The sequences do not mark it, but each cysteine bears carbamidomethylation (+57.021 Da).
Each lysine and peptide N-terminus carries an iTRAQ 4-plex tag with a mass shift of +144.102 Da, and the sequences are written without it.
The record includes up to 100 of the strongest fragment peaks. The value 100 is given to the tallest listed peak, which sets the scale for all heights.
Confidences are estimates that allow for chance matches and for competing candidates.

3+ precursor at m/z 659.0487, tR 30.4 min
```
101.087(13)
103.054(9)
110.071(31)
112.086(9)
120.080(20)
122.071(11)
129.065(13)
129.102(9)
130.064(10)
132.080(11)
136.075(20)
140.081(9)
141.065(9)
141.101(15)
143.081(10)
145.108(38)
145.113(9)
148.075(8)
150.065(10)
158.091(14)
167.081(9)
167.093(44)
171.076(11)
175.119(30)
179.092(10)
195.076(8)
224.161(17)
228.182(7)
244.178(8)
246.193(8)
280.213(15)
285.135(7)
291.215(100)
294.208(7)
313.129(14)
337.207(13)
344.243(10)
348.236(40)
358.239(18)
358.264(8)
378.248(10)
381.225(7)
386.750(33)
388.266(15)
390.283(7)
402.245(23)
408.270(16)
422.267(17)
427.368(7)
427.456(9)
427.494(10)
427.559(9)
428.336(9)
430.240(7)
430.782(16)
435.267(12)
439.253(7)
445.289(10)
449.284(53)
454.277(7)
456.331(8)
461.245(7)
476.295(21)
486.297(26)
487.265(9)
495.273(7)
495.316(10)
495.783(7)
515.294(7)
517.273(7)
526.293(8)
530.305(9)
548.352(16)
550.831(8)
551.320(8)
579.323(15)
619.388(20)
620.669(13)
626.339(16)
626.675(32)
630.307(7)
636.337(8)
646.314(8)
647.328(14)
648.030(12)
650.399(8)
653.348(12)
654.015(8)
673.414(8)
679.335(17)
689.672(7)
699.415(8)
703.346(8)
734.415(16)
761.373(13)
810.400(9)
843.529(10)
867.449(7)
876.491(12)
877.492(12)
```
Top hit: KAVQGAQQPSLYQIR
Conf.: confident, 99%
Matched intensity: 19%; Backbone bonds with an ion: 8 of 14; From protein: Protein flightless-1 homolog (FLII, Q13045); Species: Homo sapiens; Measured neutral mass: 1974.124 Da
Ions assigned: [(175.12, "y1"), (579.32, "y4"), (876.49, "y7"), (294.21, "b3++"), (358.24, "b4++"), (386.75, "b5++"), (843.53, "b6"), (422.27, "b6++"), (486.30, "b7++"), (158.09, "y1-NH3"), (430.24, "y7-NH3++"), (112.09, "R-NH3 immonium"), (136.08, "Y immonium"), (145.11, "cleaved tag"), (877.49, "y7 M+1")]

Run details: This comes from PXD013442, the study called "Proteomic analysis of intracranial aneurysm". This one is from Homo sapiens. Recorded for this sample: material: brain vessel tissue; groups in itraq mix: control and three intracranial aneurysm subgroups (pooled). The proteins were cleaved with trypsin. Measured on LTQ Orbitrap (HCD).